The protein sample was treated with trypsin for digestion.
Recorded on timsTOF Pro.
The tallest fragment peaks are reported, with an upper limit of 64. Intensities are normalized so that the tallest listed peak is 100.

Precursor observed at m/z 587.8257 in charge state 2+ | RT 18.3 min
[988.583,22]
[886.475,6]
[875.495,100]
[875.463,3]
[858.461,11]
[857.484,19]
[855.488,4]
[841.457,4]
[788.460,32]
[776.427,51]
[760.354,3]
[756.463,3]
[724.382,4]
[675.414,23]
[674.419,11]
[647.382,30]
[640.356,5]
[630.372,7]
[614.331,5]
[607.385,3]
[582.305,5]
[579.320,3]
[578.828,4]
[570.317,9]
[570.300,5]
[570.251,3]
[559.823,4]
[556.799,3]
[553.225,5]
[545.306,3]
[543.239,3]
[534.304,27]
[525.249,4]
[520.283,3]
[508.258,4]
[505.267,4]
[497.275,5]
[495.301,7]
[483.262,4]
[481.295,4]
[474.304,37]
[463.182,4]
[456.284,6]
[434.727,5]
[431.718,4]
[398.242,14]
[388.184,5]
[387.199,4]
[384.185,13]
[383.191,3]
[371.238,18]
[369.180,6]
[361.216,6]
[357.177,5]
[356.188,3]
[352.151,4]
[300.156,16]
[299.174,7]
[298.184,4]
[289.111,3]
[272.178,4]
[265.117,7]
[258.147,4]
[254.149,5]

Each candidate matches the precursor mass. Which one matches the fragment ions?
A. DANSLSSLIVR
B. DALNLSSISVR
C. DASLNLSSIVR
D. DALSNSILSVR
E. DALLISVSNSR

DALSNSILSVR (D). Match counts for b and y ions: 2 for A, 5 for B, 4 for C, 7 for D and 3 for E.

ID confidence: 99%
Ions assigned:
  300.156 b3
  361.216 y3
  369.180 b4-H2O
  474.304 y4
  570.251 b6-H2O
  578.828 precursor-H2O++
  579.320 precursor-NH3++
  674.419 y6
  788.460 y7
  857.484 y8-H2O
  858.461 y8-NH3
  875.495 y8
  988.583 y9